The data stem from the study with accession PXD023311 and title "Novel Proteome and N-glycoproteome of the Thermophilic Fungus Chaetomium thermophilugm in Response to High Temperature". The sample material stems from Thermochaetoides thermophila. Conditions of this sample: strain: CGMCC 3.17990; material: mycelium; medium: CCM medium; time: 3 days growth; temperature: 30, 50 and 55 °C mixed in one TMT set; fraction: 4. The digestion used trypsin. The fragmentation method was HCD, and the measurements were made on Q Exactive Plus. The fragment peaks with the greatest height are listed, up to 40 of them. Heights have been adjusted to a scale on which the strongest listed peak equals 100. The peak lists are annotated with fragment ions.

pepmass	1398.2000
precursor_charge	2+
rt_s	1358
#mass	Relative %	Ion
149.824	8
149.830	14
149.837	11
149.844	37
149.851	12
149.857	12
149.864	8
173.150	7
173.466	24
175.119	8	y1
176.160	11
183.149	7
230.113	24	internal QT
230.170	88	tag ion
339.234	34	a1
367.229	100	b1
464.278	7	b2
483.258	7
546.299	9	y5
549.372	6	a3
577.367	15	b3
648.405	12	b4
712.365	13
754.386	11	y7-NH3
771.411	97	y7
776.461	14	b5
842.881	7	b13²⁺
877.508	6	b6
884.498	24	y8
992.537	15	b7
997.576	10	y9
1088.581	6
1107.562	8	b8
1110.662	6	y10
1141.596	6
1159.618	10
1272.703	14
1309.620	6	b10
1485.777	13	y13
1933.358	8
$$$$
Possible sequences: {"[+229.1629]-HPIAQTN[+0.9840]DSDSC[+57.0215]QIIIPQSQVGR isolated at M+1": "very likely, 90%"}
Modified residues: a TMT 6/10/11-plex tag on the N-terminus, deamidation on N7 and carbamidomethylation on C12
Monoisotopic mass: 2793.3918 Da
Bond coverage: 15 of 22
Neutral mass: 2794.385 Da (M+1 peak)
Order taken from the database: S9-D10, S11-Q13, P17-Q18, S19-G22